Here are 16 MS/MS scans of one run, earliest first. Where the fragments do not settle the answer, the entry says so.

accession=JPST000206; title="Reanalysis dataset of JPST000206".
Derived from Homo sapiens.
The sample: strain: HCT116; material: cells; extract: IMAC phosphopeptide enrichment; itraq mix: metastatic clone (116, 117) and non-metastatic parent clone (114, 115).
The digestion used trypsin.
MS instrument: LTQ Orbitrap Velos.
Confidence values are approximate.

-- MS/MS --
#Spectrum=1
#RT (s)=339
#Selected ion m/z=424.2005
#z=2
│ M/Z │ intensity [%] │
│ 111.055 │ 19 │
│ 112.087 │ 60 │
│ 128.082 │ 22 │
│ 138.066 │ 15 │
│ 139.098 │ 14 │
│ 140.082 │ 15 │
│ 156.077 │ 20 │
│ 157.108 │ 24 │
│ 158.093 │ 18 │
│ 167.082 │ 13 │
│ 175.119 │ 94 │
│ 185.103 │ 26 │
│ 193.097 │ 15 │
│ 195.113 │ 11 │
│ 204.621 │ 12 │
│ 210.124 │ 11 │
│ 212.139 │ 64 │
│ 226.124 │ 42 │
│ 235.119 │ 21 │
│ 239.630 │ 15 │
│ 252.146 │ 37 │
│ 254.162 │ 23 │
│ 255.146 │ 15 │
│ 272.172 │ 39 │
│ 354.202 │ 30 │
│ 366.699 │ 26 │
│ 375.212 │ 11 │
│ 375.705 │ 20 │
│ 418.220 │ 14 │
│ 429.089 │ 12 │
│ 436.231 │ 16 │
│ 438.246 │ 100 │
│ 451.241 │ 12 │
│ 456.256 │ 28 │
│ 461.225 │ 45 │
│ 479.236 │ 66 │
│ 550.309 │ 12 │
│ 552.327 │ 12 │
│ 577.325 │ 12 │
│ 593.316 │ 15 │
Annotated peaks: none
Ranked matches: no reliable match
Precursor neutral mass: 846.386 Da

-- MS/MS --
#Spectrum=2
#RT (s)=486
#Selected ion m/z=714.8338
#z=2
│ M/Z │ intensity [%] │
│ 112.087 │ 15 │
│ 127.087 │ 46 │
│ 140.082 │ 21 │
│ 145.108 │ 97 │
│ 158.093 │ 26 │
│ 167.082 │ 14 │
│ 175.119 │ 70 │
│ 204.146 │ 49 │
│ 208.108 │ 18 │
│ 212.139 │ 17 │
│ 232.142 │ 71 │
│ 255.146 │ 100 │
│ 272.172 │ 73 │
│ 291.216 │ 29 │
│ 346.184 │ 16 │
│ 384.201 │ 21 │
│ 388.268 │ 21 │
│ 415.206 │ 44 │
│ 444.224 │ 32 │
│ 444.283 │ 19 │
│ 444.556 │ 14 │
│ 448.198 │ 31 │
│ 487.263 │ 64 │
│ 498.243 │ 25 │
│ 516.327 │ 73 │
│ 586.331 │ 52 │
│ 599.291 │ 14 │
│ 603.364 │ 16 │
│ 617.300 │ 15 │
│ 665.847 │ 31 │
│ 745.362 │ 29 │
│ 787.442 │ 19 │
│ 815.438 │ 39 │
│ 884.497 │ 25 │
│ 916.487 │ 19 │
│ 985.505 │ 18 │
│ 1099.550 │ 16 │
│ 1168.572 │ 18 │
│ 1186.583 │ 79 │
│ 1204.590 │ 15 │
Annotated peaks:
| m/z | ion |
|---|---|
| 175.119 | y1 +R |
| 272.172 | y2 +P |
| 487.263 | y4 +SQ |
| 586.331 | y5 +V |
| 815.438 | y7 +TQ |
| 916.487 | y8 +T |
| 232.142 | b1 +(+144.10)-S |
| 346.184 | b2 +N |
| 158.093 | y1-NH3 |
| 255.146 | y2-NH3 |
| 985.505 | y9-H3PO4 |
| 1099.550 | y10-H3PO4 |
| 415.206 | b3-H3PO4 |
| 617.300 | b5-H3PO4 |
| 745.362 | b6-H3PO4 |
| 204.146 | a1 |
| 665.847 | precursor-H3PO4 2+ |
| 112.087 | imm(R-NH3) |
| 145.108 | cleaved tag |
Ranked matches:
* (+144.10)-SNS(+79.97)TTQVSQPR - secure, 98%
Formula: C51[13C]3H94N18[15N]O24P
Matched intensity: 60%
Bonds covered: 8 of 10
Taxon: Homo sapiens
Precursor neutral mass: 1427.653 Da

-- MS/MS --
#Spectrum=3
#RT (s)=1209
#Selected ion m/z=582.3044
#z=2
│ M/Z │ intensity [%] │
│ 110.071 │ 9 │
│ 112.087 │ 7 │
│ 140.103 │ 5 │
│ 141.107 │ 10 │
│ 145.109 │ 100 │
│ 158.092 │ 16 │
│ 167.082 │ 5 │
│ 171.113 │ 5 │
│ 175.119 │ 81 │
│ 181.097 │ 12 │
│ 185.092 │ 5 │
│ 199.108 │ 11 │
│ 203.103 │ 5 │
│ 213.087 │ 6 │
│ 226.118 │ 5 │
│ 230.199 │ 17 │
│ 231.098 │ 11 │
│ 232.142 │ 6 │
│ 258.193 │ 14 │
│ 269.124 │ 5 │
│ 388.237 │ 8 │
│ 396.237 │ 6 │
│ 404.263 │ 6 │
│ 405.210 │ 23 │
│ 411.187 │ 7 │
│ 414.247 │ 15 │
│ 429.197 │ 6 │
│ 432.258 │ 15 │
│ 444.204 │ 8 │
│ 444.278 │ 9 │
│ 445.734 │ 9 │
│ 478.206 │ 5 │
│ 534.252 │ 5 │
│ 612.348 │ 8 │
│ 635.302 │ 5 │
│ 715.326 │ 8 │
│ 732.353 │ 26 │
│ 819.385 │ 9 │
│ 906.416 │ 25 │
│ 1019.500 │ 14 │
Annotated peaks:
| m/z | ion |
|---|---|
| 175.119 | y1 +R |
| 405.210 | y3 +TE |
| 534.252 | y4 +E |
| 635.302 | y5 +T |
| 732.353 | y6 +P |
| 819.385 | y7 +S |
| 906.416 | y8 +S |
| 258.193 | b1 +(+144.10)-I |
| 432.258 | b3 +SS |
| 158.092 | y1-NH3 |
| 715.326 | y6-NH3 |
| 414.247 | b3-H2O |
| 612.348 | b5-H2O |
| 230.199 | a1 |
| 404.263 | a3 |
| 167.082 | internal SP-H2O |
| 171.113 | internal PT-CO |
| 181.097 | internal PT-H2O |
| 185.092 | internal SP |
| 199.108 | internal PT |
| 203.103 | internal TE-CO |
| 213.087 | internal TE-H2O |
| 231.098 | internal TE |
| 429.197 | internal PTET |
| 112.087 | imm(R-NH3) |
| 145.109 | cleaved tag |
Ranked matches:
* (+144.10)-ISSPTETER - secure, 99%
Formula: C45[13C]3H82N13[15N]O19
Matched intensity: 81%
Bonds covered: 7 of 8
Taxon: Homo sapiens
Precursor neutral mass: 1162.594 Da

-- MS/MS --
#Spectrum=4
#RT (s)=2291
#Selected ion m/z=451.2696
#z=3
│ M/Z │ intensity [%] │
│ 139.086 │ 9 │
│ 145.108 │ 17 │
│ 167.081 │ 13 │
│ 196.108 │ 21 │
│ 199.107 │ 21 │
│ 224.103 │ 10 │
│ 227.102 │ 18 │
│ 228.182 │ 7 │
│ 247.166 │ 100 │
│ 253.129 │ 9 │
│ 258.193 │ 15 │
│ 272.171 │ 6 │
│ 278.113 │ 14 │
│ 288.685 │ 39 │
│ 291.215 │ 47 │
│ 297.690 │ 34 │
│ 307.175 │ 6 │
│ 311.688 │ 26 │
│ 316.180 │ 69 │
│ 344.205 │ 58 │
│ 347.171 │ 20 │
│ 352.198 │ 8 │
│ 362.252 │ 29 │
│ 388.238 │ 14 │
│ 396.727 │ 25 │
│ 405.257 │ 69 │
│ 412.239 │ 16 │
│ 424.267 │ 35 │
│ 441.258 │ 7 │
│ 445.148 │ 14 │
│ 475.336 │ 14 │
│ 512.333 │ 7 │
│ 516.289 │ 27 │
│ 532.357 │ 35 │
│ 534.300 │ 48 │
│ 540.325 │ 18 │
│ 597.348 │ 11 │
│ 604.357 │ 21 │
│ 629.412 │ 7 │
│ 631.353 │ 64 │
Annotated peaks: none
Ranked matches: unidentified
Precursor neutral mass: 1350.787 Da

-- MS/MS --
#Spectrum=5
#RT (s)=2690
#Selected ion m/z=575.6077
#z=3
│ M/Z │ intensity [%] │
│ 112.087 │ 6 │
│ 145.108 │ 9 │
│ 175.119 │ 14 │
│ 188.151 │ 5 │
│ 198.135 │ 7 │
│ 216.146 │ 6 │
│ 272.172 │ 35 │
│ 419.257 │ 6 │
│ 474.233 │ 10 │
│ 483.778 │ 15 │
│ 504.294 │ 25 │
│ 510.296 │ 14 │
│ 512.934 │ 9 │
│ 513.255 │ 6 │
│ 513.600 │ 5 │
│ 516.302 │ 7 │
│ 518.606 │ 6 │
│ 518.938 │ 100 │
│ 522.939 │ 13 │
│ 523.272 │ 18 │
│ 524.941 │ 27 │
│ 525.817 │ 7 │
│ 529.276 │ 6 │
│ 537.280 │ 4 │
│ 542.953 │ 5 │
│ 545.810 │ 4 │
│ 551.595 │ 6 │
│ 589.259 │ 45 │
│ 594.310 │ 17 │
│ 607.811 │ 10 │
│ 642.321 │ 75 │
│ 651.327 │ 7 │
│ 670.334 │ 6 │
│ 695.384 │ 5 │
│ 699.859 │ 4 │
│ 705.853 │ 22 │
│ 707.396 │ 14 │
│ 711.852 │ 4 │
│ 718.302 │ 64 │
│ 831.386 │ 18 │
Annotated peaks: none
Ranked matches: unidentified
Precursor neutral mass: 1723.801 Da

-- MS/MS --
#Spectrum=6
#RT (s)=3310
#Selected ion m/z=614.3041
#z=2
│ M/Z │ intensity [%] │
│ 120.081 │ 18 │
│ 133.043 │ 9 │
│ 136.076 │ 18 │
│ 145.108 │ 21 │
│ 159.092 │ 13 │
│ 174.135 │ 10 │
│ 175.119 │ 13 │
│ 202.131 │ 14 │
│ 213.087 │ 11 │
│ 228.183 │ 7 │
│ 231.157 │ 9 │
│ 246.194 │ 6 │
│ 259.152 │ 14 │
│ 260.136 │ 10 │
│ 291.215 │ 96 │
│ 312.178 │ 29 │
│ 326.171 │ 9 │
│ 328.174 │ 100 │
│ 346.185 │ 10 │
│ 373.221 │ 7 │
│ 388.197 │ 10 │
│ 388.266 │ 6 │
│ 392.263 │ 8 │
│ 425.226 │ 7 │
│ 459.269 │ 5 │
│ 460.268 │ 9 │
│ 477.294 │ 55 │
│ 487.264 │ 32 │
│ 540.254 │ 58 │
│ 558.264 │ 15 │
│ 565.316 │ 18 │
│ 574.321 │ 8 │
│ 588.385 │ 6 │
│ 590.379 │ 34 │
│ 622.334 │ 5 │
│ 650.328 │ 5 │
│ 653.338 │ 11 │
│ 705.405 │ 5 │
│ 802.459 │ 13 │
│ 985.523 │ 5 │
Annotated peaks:
| m/z | ion |
|---|---|
| 291.215 | y1 +K(+144.10) |
| 477.294 | y2 +W |
| 590.379 | y3 +L |
| 705.405 | y4 +D |
| 802.459 | y5 +P |
| 202.131 | b1 +(+144.10)-G |
| 259.152 | b2 +G |
| 460.268 | y2-NH3 |
| 328.174 | b3-H3PO4 |
| 425.226 | b4-H3PO4 |
| 540.254 | b5-H3PO4 |
| 653.338 | b6-H3PO4 |
| 174.135 | a1 |
| 231.157 | a2 |
| 565.316 | precursor-H3PO4 2+ |
| 213.087 | internal PD |
| 326.171 | internal PDL |
| 159.092 | imm(W) |
| 145.108 | cleaved tag |
Ranked matches:
* (+144.10)-GGS(+79.97)PDLWK(+144.10) - secure, 98%
Formula: C47[13C]6H83N12[15N]2O17P
Matched intensity: 69%
Bonds covered: 7 of 7
Taxon: Homo sapiens
Precursor neutral mass: 1226.594 Da

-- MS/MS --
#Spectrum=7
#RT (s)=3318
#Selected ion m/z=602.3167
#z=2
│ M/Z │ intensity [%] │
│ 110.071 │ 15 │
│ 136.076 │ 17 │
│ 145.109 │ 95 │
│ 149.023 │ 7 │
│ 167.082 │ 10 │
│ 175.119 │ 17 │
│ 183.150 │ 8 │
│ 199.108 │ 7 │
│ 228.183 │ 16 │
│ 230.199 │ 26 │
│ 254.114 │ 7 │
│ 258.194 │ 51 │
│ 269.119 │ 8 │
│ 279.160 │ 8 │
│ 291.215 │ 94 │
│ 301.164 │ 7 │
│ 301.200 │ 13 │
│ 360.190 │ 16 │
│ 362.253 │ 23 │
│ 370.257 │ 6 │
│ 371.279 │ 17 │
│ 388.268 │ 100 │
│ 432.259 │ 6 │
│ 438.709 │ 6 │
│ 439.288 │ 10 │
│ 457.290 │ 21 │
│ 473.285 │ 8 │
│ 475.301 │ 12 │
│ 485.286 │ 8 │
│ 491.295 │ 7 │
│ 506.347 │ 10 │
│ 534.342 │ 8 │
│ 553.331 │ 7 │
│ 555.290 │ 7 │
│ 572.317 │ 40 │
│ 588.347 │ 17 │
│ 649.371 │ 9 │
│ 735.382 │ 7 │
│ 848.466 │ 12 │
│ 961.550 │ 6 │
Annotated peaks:
| m/z | ion |
|---|---|
| 291.215 | y1 +K(+144.10) |
| 388.268 | y2 +P |
| 258.194 | b1 +(+144.10)-L |
| 371.279 | b2 +L |
| 534.342 | b3 +Y |
| 649.371 | b4 +D |
| 370.257 | y2-H2O |
| 457.290 | y3-H3PO4 |
| 572.317 | y4-H3PO4 |
| 735.382 | y5-H3PO4 |
| 848.466 | y6-H3PO4 |
| 230.199 | a1 |
| 506.347 | a3 |
| 553.331 | precursor-H3PO4 2+ |
| 136.076 | imm(Y) |
| 145.109 | cleaved tag |
Ranked matches:
* (+144.10)-LLYDS(+79.97)PK(+144.10) - probable, 95%
Formula: C47[13C]6H87N10[15N]2O17P
Matched intensity: 68%
Bonds covered: 6 of 6
Taxon: Homo sapiens
Precursor neutral mass: 1202.619 Da

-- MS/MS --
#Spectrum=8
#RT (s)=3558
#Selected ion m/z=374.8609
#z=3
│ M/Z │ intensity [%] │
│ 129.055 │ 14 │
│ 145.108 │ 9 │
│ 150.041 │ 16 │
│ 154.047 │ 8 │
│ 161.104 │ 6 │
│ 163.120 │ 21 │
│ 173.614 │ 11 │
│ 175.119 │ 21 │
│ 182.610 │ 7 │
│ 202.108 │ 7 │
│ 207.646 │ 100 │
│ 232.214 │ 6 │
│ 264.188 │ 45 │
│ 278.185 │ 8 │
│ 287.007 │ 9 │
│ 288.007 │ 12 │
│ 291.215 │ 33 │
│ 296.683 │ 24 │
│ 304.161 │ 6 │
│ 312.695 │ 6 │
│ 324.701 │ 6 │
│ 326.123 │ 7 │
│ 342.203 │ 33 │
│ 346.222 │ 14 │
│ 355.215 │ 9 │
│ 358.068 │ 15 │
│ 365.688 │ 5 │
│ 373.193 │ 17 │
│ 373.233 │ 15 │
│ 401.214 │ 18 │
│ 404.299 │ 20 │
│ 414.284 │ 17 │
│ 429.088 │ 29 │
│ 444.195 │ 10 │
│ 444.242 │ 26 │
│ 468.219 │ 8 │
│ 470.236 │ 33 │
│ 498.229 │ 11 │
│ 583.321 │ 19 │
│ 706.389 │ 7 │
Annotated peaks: none
Ranked matches: no peptide assigned
Precursor neutral mass: 1121.561 Da

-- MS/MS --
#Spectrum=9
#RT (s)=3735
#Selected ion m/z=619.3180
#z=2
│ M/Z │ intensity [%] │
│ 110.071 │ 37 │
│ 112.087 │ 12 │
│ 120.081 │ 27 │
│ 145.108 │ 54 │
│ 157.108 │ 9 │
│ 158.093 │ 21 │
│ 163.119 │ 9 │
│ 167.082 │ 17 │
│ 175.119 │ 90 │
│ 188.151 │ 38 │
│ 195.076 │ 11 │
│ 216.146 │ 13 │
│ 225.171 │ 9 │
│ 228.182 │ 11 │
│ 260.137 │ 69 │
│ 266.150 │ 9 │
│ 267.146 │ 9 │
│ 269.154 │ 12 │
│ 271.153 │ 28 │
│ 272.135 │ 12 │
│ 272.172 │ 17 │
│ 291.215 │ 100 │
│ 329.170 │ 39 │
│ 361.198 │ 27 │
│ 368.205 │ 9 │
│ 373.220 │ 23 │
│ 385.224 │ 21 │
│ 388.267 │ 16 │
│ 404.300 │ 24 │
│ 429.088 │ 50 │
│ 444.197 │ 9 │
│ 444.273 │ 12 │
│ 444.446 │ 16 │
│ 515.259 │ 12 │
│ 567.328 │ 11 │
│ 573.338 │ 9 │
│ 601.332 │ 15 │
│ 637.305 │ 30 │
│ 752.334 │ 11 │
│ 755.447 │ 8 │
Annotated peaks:
| m/z | ion |
|---|---|
| 175.119 | y1 +R |
| 637.305 | y5 |
| 752.334 | y6 +D |
| 260.137 | b1 +(+144.10)-D |
| 373.220 | b2 +L |
| 601.332 | b4 +ID |
| 157.108 | y1-H2O |
| 158.093 | y1-NH3 |
| 271.153 | y2-H2O |
| 272.135 | y2-NH3 |
| 573.338 | a4 |
| 112.087 | imm(R-NH3) |
| 120.081 | imm(F) |
| 145.108 | cleaved tag |
Ranked matches:
* (+144.10)-DLIDNSFNR - probable, 95%
Formula: C50[13C]3H84N15[15N]O18
Matched intensity: 43%
Bonds covered: 5 of 8
Taxon: Homo sapiens
Precursor neutral mass: 1236.621 Da

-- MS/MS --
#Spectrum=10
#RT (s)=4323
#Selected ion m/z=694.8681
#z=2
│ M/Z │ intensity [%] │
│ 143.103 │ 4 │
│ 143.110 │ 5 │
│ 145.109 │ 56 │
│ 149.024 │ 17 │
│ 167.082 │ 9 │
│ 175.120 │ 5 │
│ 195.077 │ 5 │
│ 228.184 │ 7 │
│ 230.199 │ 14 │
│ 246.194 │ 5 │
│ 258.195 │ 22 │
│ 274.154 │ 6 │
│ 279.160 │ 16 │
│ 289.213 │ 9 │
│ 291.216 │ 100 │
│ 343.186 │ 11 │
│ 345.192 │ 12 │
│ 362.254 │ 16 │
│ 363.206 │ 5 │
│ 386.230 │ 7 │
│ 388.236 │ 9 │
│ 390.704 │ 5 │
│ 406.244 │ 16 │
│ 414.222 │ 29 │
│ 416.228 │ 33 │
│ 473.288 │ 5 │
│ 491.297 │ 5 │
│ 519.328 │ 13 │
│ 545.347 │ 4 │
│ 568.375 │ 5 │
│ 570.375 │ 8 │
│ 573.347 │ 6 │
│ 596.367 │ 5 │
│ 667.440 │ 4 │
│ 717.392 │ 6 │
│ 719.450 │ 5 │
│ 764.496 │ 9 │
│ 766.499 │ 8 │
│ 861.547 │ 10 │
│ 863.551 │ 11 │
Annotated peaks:
| m/z | ion |
|---|---|
| 291.216 | y1 +K(+144.10) |
| 406.244 | y2 +D |
| 519.328 | y3 +L |
| 719.450 | y5 +SL |
| 258.195 | b1 +(+144.10)-L |
| 388.236 | y2-H2O |
| 230.199 | a1 |
| 145.109 | cleaved tag |
Ranked matches:
* (+144.10)-LSS(+79.97)GTSLLDK(+144.10) - outside chance, 35%
* (+144.10)-LSSGT(+79.97)SLLDK(+144.10) - outside chance, 25%
* (+144.10)-LS(+79.97)SGTSLLDK(+144.10) - outside chance, 25%
Taxon: Homo sapiens
Precursor neutral mass: 1387.722 Da

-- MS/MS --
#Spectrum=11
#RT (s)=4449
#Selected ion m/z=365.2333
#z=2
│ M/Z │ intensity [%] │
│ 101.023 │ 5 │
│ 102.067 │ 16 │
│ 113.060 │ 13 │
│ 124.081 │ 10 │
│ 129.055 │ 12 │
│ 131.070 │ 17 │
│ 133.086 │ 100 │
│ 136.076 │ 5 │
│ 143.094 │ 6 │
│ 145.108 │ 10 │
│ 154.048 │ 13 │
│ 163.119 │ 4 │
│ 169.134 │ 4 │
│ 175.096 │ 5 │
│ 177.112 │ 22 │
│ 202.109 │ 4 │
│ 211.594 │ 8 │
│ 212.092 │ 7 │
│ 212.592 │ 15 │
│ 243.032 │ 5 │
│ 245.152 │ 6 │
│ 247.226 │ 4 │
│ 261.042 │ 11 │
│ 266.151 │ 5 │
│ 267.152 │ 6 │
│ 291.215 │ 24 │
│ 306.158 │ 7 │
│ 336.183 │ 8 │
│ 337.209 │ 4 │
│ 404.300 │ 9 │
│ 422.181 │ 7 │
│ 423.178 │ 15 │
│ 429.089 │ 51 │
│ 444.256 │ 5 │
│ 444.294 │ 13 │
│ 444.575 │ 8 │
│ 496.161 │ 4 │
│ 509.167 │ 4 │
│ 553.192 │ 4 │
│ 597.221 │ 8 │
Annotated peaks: none
Ranked matches: no reliable match
Precursor neutral mass: 728.452 Da

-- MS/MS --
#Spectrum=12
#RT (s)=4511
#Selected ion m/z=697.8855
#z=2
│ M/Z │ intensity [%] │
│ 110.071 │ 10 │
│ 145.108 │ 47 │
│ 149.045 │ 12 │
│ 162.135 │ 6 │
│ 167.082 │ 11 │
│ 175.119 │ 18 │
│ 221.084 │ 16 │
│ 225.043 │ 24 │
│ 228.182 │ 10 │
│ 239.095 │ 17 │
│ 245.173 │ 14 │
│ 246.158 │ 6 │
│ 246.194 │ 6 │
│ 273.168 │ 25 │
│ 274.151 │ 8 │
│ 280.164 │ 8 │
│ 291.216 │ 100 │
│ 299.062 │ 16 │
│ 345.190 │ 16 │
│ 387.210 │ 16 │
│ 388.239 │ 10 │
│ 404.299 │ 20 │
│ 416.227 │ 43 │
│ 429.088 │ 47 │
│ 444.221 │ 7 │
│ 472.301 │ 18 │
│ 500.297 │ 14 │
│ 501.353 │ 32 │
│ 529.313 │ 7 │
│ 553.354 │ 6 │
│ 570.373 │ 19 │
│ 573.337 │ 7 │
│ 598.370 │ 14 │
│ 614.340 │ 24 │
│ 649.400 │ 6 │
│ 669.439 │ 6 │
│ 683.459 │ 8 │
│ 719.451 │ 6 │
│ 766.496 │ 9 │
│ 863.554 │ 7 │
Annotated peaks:
| m/z | ion |
|---|---|
| 291.216 | y1 +K(+144.10) |
| 404.299 | y2 +L |
| 501.353 | y3 +P |
| 273.168 | b1 +(+144.10)-Q |
| 387.210 | b3 +GG |
| 500.297 | b4 +L |
| 614.340 | b5 +N |
| 570.373 | y4-H3PO4 |
| 683.459 | y5-H3PO4 |
| 245.173 | a1 |
| 472.301 | a4 |
| 145.108 | cleaved tag |
Ranked matches:
* (+144.10)-QGGLNLS(+79.97)PLK(+144.10) - secure, 98%
Formula: C53[13C]6H104N15[15N]2O19P
Matched intensity: 48%
Bonds covered: 7 of 9
Taxon: Homo sapiens
Precursor neutral mass: 1393.756 Da

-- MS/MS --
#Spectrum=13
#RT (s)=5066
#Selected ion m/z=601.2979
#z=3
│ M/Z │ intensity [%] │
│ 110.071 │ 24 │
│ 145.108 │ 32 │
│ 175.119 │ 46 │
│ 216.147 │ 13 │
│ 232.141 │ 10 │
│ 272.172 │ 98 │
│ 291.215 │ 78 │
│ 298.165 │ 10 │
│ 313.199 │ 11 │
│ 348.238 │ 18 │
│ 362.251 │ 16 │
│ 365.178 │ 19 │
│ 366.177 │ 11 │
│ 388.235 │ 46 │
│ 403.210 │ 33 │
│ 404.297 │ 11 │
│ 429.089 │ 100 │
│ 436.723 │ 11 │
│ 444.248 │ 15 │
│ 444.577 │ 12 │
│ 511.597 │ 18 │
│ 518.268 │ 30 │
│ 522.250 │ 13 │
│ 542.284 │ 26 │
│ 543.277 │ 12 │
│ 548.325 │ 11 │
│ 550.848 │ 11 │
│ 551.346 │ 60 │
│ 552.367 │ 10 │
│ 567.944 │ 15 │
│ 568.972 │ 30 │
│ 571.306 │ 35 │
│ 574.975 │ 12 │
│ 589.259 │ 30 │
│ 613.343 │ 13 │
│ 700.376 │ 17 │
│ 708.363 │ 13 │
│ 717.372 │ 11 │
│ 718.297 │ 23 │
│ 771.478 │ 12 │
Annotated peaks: none
Ranked matches: unassigned
Precursor neutral mass: 1800.872 Da

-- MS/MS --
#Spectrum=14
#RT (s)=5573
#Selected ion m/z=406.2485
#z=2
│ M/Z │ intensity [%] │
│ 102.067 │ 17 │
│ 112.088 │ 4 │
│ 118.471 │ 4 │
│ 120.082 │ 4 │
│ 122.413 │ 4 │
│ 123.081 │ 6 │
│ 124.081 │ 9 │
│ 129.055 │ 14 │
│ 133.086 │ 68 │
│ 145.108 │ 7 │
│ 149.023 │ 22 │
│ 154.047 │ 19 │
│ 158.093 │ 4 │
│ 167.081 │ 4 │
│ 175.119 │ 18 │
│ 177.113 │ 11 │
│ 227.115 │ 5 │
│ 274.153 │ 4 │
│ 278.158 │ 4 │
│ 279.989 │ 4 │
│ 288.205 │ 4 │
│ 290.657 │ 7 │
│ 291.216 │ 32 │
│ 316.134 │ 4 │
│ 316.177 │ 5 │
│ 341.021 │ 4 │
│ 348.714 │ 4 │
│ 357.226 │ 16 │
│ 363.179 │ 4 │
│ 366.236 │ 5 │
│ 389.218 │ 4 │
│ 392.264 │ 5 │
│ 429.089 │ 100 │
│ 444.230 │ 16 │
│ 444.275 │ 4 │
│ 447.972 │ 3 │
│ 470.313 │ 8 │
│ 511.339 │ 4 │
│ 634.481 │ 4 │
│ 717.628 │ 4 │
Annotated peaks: none
Ranked matches: not identified
Precursor neutral mass: 810.482 Da

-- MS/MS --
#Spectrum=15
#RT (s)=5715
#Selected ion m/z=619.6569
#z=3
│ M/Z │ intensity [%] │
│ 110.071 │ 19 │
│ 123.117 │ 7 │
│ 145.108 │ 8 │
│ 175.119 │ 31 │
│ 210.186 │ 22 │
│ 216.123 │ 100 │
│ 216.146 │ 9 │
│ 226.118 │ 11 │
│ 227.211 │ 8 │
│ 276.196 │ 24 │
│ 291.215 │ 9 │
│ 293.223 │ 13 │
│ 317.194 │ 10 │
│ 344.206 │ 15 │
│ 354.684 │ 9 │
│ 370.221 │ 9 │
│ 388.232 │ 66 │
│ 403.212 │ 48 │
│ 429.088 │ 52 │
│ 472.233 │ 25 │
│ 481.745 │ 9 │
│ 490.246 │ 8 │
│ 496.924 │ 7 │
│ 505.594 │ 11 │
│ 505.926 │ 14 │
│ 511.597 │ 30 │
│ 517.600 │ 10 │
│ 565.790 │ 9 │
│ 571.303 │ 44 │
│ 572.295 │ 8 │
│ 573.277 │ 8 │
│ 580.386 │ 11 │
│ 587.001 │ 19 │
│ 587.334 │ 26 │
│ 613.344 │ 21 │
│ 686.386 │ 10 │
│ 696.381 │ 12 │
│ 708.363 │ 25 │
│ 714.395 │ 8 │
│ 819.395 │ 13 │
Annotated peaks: none
Ranked matches: unidentified
Precursor neutral mass: 1855.949 Da

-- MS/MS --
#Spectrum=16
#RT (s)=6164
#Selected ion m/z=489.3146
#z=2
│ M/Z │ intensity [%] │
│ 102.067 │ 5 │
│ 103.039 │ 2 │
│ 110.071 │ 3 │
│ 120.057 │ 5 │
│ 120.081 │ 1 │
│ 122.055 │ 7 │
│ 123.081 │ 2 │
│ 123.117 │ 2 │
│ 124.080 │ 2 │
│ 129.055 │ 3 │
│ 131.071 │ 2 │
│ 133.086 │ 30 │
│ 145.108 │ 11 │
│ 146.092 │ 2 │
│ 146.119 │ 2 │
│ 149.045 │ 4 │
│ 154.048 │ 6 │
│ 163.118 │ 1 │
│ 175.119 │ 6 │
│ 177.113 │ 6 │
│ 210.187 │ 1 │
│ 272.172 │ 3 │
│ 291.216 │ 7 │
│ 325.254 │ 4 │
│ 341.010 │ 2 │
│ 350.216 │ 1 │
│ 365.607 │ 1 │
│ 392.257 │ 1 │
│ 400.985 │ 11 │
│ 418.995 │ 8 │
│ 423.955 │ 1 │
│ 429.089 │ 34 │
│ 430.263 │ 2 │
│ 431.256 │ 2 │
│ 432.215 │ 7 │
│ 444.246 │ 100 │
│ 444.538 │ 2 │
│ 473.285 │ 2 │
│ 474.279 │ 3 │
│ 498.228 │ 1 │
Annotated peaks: none
Ranked matches: unknown
Precursor neutral mass: 976.615 Da